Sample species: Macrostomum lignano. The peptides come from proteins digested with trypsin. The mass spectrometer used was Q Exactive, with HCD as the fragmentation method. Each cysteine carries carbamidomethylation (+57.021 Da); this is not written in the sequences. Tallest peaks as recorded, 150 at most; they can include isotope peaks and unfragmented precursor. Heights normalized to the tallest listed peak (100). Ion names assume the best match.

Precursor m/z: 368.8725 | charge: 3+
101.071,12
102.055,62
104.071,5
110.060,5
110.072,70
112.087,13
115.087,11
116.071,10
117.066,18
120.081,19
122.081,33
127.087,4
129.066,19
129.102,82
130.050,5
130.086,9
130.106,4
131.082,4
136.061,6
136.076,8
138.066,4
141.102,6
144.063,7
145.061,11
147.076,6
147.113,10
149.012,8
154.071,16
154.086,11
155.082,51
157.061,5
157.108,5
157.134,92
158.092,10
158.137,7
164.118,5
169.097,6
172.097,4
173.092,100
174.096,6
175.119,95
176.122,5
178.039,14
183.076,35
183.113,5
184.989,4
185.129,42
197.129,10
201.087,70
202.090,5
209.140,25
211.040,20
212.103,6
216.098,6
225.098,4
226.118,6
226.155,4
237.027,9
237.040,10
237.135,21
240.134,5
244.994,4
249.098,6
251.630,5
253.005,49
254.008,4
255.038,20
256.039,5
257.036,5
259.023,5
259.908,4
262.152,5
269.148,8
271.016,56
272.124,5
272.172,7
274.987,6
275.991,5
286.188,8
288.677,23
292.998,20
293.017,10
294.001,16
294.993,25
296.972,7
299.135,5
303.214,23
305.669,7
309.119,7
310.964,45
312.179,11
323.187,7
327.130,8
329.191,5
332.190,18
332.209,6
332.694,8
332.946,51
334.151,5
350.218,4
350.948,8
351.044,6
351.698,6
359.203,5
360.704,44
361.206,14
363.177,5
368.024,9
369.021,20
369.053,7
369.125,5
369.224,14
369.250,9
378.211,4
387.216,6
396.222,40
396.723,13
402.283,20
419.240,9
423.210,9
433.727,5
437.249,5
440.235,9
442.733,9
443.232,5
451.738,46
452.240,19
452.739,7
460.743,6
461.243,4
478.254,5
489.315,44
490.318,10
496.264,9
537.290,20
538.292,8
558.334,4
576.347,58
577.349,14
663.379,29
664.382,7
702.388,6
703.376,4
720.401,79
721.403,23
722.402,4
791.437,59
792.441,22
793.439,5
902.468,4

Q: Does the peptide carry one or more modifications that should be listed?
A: No reportable modification.

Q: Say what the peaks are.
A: 175.119 y1 | 303.214 y2 | 402.283 y3 | 489.315 y4 | 576.347 y5 | 288.677 y5++ | 663.379 y6 | 332.190 y6++ | 720.401 y7 | 360.704 y7++ | 791.437 y8 | 396.222 y8++ | 460.743 y9++ | 496.264 y10++ | 185.129 b2 | 157.108 y1-H2O | 158.092 y1-NH3 | 286.188 y2-NH3 | 558.334 y5-H2O | 323.187 y6-H2O++ | 702.388 y7-H2O | 703.376 y7-NH3 | 351.698 y7-H2O++ | 387.216 y8-H2O++ | 902.468 y9-H2O | 451.738 y9-H2O++ | 157.134 a2 | 216.098 AGS internal | 272.124 AEA internal | 102.055 imm(E) | 112.087 imm(R-NH3) | 158.137 a2 M+1 | 176.122 y1 M+1 | 332.694 y6++ M+1 | 361.206 y7++ M+1 | 396.723 y8++ M+1 | 452.240 y9-H2O++ M+1 | 452.739 y9-H2O++ M+2 | 461.243 y9++ M+1 | 490.318 y4 M+1 | 577.349 y5 M+1 | 664.382 y6 M+1 | 721.403 y7 M+1 | 722.402 y7 M+2 | 792.441 y8 M+1 | 793.439 y8 M+2

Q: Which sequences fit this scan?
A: LAEAGSSSVKR (0.99)